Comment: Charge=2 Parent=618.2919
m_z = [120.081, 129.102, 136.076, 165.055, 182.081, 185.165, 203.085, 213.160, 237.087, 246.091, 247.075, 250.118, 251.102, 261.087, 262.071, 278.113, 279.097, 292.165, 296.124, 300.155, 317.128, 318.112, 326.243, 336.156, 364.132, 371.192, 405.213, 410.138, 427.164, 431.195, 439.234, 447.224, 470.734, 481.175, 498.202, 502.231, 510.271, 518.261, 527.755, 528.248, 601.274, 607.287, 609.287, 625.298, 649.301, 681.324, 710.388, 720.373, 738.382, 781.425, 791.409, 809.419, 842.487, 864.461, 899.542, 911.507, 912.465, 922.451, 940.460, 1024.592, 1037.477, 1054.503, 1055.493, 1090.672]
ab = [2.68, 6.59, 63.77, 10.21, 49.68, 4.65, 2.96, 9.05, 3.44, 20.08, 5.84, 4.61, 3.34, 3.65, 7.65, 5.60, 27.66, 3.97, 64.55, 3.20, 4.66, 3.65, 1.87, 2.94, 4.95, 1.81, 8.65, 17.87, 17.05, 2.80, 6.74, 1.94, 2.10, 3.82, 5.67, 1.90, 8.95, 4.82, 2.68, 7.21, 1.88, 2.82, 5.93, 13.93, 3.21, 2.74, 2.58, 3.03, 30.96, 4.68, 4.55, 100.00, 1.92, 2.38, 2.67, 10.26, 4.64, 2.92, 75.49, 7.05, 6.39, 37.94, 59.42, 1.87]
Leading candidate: KYFADLAMNY
Conf.: secure
Mods: none; Formula: C58H82N12O16S; Calculated mass: 1234.5692 Da; Precursor mass error: +0.0 ppm; Matched intensity: 78%
Assigned peaks: 120.081 (Imm-F), 136.076 (Imm-Y), 182.081 (y1), 203.085 (internal AM), 246.091 (internal MN), 278.113 (y2-H2O), 279.097 (y2-NH3), 292.165 (b2), 296.124 (y2), 300.155 (internal ADL), 317.128 (internal AMN), 371.192 (internal ADLA), 405.213 (b7^2+), 410.138 (y3-NH3), 427.164 (y3), 431.195 (internal DLAM), 439.234 (b3), 447.224 (internal FADL), 470.734 (b8^2+), 481.175 (y4-NH3), 498.202 (y4), 510.271 (b4), 527.755 (b9^2+), 607.287 (b5-H2O), 609.287 (precursor-H2O^2+), 625.298 (b5), 710.388 (a6), 720.373 (b6-H2O), 738.382 (b6), 781.425 (a7), 791.409 (b7-H2O), 809.419 (b7), 912.465 (a8), 922.451 (b8-H2O), 940.460 (b8), 1037.477 (b9-NH3), 1054.503 (b9)

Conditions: Recorded for this sample: run type: standard. The data were collected using HCD fragmentation. The sample consists of synthetic peptides.